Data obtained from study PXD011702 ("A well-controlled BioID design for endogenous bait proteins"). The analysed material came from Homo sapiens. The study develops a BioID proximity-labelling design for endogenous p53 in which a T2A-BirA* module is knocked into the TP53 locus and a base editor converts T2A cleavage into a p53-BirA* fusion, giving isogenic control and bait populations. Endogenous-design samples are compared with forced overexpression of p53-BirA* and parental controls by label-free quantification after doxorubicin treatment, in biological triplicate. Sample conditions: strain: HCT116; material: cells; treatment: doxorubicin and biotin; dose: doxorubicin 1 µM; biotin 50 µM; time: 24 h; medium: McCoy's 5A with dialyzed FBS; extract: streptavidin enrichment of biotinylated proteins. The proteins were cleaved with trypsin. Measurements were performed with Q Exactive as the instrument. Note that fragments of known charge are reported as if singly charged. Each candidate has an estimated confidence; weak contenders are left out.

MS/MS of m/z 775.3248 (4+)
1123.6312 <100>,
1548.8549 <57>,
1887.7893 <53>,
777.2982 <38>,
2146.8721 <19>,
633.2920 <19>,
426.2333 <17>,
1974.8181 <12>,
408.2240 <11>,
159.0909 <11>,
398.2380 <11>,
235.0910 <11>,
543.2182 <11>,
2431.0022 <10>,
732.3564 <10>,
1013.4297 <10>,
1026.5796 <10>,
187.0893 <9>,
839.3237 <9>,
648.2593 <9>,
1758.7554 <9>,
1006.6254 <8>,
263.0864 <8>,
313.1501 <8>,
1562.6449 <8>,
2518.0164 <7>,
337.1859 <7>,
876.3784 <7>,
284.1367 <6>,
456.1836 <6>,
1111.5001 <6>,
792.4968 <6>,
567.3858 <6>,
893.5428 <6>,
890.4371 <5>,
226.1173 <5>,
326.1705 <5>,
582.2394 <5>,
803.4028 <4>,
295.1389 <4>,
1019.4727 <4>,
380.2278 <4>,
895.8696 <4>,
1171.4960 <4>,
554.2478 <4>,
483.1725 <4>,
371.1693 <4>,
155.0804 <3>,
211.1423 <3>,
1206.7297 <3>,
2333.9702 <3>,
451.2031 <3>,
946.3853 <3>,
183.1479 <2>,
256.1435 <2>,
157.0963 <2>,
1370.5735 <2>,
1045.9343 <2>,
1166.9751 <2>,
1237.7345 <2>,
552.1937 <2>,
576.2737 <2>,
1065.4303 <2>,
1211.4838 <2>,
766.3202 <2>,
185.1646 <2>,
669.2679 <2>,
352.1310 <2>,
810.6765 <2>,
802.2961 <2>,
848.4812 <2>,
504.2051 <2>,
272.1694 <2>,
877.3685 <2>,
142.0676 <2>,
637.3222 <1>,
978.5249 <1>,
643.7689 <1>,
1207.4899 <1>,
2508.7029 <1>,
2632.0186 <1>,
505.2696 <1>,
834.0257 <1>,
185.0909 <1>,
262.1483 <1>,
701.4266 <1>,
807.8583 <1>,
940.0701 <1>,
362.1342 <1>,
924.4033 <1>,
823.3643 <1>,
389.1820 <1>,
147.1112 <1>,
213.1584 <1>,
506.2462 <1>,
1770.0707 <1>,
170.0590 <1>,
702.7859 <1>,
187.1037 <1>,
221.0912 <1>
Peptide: MMYGVSPWGDSPIDFEDSAHVPC(gsh)PR (85%); else another sequence or form (15%)
Modified residues: glutathionylation on C23
Theoretical neutral mass: 3097.2714 Da
Share of listed intensity explained: 36%
Backbone bonds with an ion: 17 of 24
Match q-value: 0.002
Protein match: Acetyl-CoA carboxylase 1 (ACACA, Q13085)
Residues the ladder does not order: Y3-G4, G9-D10, F15-E16, S18-A19, P22-C23, P24-R25
Marked peaks: 159.0909 -> W immonium, 235.0910 -> a2, 263.0864 -> b2, 272.1694 -> y2, 326.1705 -> PID internal, 352.1310 -> MYG internal, 371.1693 -> SPW internal, 456.1836 -> PWGD internal, 483.1725 -> b4, 543.2182 -> PWGDS internal, 554.2478 -> a5, 582.2394 -> b5, 643.7689 -> y9++, 669.2679 -> b6, 766.3202 -> b7, 777.2982 -> y4, 810.6765 -> y19+++, 839.3237 -> y12++, 876.3784 -> y5, 895.8696 -> y13++, 1013.4297 -> y6, 1065.4303 -> y17-NH3++, 1166.9751 -> y18++, 1171.4960 -> y8, 1211.4838 -> b11, 1562.6449 -> y11, 1887.7893 -> y14, 1974.8181 -> y15, 2146.8721 -> y17